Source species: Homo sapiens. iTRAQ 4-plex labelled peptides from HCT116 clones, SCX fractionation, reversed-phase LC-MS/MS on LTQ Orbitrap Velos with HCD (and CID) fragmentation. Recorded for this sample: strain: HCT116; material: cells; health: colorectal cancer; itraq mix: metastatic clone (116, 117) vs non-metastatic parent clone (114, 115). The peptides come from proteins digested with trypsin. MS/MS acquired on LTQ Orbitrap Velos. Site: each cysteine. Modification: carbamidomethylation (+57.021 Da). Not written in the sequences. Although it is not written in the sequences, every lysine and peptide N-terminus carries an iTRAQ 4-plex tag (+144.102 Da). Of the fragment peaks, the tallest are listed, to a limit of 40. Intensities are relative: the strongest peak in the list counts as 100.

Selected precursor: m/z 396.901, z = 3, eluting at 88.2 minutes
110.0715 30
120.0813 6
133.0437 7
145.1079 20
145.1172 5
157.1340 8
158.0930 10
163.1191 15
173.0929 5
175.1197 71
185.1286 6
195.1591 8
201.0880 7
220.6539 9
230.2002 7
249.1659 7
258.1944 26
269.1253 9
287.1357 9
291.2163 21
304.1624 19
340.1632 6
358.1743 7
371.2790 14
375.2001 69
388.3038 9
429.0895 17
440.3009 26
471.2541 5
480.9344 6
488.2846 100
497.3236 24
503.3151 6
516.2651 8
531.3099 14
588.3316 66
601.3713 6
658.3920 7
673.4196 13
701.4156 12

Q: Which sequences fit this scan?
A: LLCGLLAER (99%)

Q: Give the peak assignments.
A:
y_1	175.12
y_2	304.16
y_3	375.20
y_4	488.28
y_5	601.37
y_6	658.39
b_1	258.19
b_2	371.28
b_3	531.31
b_4	588.33
b_5	701.42
y_1-NH3	158.09
y_2-NH3	287.14
y_3-NH3	358.17
y_4-NH3	471.25
a_1	230.20
a_3	503.32
a_5	673.42
int(LA-CO)	157.13
int(AE-CO)	173.09
int(LA)	185.13
int(AE)	201.09
immonium C(cam)	133.04
intact tag	145.11